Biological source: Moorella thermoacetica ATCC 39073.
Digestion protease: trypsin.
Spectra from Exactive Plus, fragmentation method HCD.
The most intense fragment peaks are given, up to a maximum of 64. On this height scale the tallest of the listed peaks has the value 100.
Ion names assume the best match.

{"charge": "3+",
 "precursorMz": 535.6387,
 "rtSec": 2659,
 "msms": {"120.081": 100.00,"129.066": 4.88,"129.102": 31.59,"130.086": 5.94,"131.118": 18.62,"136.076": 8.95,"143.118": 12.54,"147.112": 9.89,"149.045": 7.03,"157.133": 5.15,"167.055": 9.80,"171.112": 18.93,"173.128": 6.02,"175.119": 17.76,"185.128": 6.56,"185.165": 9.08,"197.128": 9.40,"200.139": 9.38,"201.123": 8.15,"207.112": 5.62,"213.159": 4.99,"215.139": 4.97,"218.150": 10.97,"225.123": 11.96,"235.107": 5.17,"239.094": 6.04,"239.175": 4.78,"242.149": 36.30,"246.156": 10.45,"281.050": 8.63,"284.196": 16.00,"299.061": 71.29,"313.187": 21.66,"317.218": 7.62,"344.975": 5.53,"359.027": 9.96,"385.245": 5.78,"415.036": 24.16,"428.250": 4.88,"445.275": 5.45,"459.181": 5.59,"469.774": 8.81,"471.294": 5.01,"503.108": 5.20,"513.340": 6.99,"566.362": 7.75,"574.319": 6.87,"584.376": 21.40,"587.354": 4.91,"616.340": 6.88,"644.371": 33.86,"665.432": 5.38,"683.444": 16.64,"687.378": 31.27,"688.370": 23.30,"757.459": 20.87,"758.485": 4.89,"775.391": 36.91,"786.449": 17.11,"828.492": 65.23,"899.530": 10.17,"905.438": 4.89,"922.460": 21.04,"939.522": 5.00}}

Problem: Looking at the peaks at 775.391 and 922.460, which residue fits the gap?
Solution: The two peaks differ by 147.069; this matches phenylalanine (F), residue mass 147.068.

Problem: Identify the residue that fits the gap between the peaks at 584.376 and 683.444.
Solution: The interval measures 99.068 and matches valine (V), residue mass 99.068.

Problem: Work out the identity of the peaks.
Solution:
ion	m/z
y1	147.112
y2	218.150
y3	317.218
y4	445.275
y5	574.319
y7	775.391
y8	922.460
b2	200.139
b5	513.340
b6	584.376
b7	683.444
y1-H2O	129.102
y1-NH3	130.086
y2-NH3	201.123
y4-NH3	428.250
y8-NH3	905.438
b6-H2O	566.362
b7-H2O	665.432
b9-H2O	899.530
int(VIA)	284.196
int(TVIA)	385.245
int(SNEQ)	459.181
imm F	120.081

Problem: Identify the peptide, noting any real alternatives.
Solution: AKTVIAVFSNEQVAK
Confidence: 99%
Other candidates: -

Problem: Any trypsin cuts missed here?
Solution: Missed cleavages: 1; C-terminal to K2.